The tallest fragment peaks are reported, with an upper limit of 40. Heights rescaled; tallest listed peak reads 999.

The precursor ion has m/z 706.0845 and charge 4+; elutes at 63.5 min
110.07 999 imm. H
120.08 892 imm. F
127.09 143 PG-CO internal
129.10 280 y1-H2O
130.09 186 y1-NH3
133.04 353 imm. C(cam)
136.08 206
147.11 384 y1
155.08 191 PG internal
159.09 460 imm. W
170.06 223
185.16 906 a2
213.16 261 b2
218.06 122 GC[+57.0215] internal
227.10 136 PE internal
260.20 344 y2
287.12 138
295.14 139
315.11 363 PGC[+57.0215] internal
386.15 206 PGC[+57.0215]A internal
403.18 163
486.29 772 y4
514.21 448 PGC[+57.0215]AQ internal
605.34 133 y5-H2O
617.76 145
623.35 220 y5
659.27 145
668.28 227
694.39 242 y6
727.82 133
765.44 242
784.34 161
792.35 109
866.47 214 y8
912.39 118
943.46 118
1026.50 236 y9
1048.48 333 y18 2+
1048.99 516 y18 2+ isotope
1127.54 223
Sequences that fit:
1) VLPGC[+57.0215]AQPWNHGETFTC[+57.0215]TAAHPELK (fairly confident)
Formula: C124H185N35O37S2; Precursor mass error: -0.8 ppm; Backbone bonds with an ion: 9 of 24; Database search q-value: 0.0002; Precursor neutral mass: 2820.309 Da; Specificity: one end was not made by the enzyme

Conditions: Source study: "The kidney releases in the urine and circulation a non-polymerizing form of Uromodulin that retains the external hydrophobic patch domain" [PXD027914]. The specimen is from Homo sapiens. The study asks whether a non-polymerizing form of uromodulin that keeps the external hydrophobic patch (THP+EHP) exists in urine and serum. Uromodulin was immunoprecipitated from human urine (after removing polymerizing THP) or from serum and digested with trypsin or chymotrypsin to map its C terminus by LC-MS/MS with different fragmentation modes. The sample: material: urine; method: Orbitrap Exploris 480, FAIMS 3 compensation voltages, 180 min gradient. Digestion protease: trypsin. MS2 fragmentation method: HCD.